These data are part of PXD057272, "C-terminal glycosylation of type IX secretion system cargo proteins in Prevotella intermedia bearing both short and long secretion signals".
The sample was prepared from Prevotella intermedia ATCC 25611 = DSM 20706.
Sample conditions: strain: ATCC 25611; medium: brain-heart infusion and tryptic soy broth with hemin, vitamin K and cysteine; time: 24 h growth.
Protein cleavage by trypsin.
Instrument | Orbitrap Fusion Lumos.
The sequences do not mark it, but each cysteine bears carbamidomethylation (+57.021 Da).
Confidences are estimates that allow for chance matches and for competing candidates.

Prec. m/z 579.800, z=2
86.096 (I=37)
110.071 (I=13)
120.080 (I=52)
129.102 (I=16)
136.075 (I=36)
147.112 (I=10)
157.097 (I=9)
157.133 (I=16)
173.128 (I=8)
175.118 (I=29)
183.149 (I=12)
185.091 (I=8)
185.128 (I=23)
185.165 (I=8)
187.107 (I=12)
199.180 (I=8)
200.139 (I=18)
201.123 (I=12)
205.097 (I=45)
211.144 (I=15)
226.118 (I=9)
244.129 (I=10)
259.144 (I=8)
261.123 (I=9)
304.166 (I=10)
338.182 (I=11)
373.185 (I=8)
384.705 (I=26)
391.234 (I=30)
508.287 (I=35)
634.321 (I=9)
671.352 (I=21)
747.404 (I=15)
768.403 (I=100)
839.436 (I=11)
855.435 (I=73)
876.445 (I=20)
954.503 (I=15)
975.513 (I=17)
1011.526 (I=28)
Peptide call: FGVSP[Oxidation]FGIYR (0.50); or other (0.50)
Precursor neutral mass: 1157.585 Da
Explained peaks:
86.096 (I=37) (Imm-L/I)
110.071 (I=13) (?)
120.080 (I=52) (Imm-F)
129.102 (I=16) (internal-GV-CO)
136.075 (I=36) (Imm-Y)
147.112 (I=10) (?)
157.097 (I=9) (internal-GV)
157.133 (I=16) (?)
173.128 (I=8) (?)
175.118 (I=29) (y(1))
183.149 (I=12) (?)
185.091 (I=8) (?)
185.128 (I=23) (?)
185.165 (I=8) (?)
187.107 (I=12) (internal-VS)
199.180 (I=8) (?)
200.139 (I=18) (?)
201.123 (I=12) (?)
205.097 (I=45) (b(2))
211.144 (I=15) (?)
226.118 (I=9) (internal-GVS-H2O)
244.129 (I=10) (internal-GVS)
259.144 (I=8) (?)
261.123 (I=9) (internal-P[Oxidation]F)
304.166 (I=10) (b(3))
338.182 (I=11) (y(2))
373.185 (I=8) (b(4)-H2O)
384.705 (I=26) (y(6)++)
391.234 (I=30) (?)
508.287 (I=35) (y(4))
634.321 (I=9) (?)
671.352 (I=21) (?)
747.404 (I=15) (?)
768.403 (I=100) (y(6))
839.436 (I=11) (?)
855.435 (I=73) (y(7))
876.445 (I=20) (?)
954.503 (I=15) (y(8))
975.513 (I=17) (?)
1011.526 (I=28) (y(9))